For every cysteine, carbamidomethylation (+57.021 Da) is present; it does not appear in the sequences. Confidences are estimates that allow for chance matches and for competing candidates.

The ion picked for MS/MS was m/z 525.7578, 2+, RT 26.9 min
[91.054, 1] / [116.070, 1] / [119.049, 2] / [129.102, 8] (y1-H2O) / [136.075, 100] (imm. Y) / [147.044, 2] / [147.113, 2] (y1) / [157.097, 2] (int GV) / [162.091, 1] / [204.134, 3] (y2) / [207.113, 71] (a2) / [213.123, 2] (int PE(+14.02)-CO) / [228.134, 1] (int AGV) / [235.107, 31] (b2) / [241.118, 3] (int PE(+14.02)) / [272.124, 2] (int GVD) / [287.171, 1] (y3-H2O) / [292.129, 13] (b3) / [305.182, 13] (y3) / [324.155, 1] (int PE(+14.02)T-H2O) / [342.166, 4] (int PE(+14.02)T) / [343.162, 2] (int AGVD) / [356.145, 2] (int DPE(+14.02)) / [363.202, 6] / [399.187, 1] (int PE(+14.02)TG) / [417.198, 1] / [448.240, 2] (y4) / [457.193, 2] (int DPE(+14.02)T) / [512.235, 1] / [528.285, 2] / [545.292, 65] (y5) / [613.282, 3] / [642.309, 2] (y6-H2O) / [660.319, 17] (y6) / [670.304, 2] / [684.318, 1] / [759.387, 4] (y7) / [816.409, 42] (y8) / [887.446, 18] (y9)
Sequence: YAGVDPE(+14.02)TGK (prob. 0.90)
Calculated monoisotopic mass: 1049.5029 Da
Precursor mass error: -1.8 ppm
Matched intensity: 95%
Cleavages seen: 9 of 9
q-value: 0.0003

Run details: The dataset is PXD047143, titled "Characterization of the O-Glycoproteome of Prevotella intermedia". The sample was obtained from Prevotella intermedia ATCC 25611 = DSM 20706. Sample details: strain: ATCC 25611. enzyme=trypsin. Which instrument? Orbitrap Fusion Lumos.